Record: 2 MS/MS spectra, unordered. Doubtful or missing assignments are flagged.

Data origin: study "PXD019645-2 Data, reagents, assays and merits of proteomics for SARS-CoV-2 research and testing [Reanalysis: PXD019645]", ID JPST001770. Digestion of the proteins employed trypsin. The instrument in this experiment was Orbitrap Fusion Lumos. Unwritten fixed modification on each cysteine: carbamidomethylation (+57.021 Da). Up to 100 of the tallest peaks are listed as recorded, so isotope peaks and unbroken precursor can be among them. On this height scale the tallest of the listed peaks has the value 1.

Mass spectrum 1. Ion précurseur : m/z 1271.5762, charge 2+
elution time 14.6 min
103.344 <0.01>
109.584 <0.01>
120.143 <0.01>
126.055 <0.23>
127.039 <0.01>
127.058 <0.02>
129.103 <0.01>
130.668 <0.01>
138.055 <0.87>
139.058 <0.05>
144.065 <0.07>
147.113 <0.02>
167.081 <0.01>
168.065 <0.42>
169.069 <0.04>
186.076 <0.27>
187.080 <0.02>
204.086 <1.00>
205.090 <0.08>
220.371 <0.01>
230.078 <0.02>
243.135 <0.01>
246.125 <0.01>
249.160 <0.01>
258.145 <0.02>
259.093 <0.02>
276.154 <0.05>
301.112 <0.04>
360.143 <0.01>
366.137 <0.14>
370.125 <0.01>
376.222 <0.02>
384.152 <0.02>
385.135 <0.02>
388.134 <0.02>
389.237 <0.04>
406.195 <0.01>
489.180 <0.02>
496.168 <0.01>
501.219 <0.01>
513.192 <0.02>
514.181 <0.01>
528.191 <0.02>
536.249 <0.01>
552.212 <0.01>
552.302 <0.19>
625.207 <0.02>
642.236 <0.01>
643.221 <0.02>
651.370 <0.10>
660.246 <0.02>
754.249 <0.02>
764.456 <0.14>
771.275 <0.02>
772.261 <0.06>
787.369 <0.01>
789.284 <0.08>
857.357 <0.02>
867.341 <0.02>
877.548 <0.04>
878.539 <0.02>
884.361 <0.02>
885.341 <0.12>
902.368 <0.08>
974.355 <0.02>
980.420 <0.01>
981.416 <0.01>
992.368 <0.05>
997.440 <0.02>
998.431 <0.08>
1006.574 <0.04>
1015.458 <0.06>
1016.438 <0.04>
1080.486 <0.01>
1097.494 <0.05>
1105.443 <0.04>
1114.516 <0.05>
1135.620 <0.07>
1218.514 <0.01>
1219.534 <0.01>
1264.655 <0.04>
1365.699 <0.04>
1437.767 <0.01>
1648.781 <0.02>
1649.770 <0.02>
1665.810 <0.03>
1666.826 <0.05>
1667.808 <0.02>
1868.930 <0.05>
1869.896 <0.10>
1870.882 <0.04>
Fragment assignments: none
Hits: no peptide assigned

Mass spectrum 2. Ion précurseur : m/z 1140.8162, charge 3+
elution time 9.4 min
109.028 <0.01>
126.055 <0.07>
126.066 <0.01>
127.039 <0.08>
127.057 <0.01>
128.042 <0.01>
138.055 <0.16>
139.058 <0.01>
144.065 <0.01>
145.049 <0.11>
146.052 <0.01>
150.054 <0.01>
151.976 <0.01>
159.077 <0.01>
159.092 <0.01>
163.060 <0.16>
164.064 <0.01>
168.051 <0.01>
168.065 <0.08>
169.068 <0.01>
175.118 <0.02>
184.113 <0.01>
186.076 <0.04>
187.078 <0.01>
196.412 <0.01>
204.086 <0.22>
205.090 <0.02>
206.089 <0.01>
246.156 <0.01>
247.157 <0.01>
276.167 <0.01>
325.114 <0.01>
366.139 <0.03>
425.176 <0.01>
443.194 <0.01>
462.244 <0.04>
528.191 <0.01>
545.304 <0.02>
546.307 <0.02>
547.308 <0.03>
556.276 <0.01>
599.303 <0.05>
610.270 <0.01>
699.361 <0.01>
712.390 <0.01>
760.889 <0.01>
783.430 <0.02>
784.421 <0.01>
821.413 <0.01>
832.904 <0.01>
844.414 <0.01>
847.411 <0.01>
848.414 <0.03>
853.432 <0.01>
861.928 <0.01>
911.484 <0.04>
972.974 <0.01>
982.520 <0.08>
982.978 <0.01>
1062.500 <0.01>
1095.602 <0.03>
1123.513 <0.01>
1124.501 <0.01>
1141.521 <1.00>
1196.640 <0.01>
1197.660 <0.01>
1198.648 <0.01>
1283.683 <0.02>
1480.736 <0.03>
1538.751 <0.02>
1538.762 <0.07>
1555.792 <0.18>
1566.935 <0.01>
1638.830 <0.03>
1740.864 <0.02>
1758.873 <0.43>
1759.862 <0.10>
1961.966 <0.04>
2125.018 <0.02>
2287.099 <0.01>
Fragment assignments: {"175.118": "y1 +R", "276.167": "y2 +T", "462.244": "y3 +W", "599.303": "y4 +H", "712.390": "y5 +L", "783.430": "y6 +A", "911.484": "y7 +Q", "982.520": "y8 +A", "1095.602": "y9 +L", "1196.640": "y10 +T", "1283.683": "y11 +S", "699.361": "y12++ +N", "844.414": "b9", "556.276": "b6-H2O", "138.055": "oxonium HexNAc fragment", "144.065": "oxonium HexNAc fragment", "168.065": "oxonium HexNAc-2H2O", "186.076": "oxonium HexNAc-H2O", "204.086": "oxonium HexNAc", "366.139": "oxonium HexHexNAc", "528.191": "oxonium Hex2HexNAc", "1062.500": "Y3++", "1555.792": "Y0", "1758.873": "Y1", "1961.966": "Y2", "139.058": "oxonium HexNAc fragment 13C", "169.068": "oxonium HexNAc-2H2O 13C", "187.078": "oxonium HexNAc-H2O 13C", "205.090": "oxonium HexNAc 13C", "1759.862": "Y1 13C"}
Hits:
  SAN[Glycan:HexNAc2Hex9]STLAQALHWTR	fairly high, 90%